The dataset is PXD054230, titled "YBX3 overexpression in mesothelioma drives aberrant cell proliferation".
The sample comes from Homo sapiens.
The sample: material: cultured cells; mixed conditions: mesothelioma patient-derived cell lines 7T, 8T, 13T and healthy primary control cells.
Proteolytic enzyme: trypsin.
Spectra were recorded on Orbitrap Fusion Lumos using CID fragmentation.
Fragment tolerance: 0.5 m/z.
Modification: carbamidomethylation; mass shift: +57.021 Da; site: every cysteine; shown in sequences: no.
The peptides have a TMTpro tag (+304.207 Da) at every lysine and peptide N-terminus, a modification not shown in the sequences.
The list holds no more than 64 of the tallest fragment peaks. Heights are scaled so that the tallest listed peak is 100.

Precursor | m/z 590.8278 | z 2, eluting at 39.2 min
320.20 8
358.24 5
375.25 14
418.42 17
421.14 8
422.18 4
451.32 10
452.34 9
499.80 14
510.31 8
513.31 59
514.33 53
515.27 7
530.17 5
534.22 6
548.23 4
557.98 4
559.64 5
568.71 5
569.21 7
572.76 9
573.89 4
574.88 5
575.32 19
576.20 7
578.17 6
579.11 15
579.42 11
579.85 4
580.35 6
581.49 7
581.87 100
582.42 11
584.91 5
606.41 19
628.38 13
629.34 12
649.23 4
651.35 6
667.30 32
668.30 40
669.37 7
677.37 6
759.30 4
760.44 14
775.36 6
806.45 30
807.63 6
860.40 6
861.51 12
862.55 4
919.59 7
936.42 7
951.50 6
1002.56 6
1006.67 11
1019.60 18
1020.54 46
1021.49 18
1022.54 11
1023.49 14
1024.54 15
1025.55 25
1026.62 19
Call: TAEAELSR
Est. probability: 99%
Calculated monoisotopic mass: 1179.6420 Da | Precursor error: -0.8 ppm | Intensity explained: 26% | Cleavages seen: 6 of 7 | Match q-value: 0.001 | Protein match: Golgin subfamily A member 3 (GOLGA3, Q08378) | Protein positions: 896-903 | Organism: Homo sapiens | Precursor neutral mass: 1179.641 Da | Residues whose order the peaks leave open: A2-E3
Annotation:
m/z 358.24: y(3)-NH3
m/z 375.25: y(3)
m/z 575.32: y(5)
m/z 576.20: y(5) M+1
m/z 581.87: parent-H2O++
m/z 606.41: b(3)
m/z 677.37: b(4)
m/z 775.36: y(7)
m/z 806.45: b(5)
m/z 807.63: b(5) M+1
m/z 919.59: b(6)
m/z 1006.67: b(7)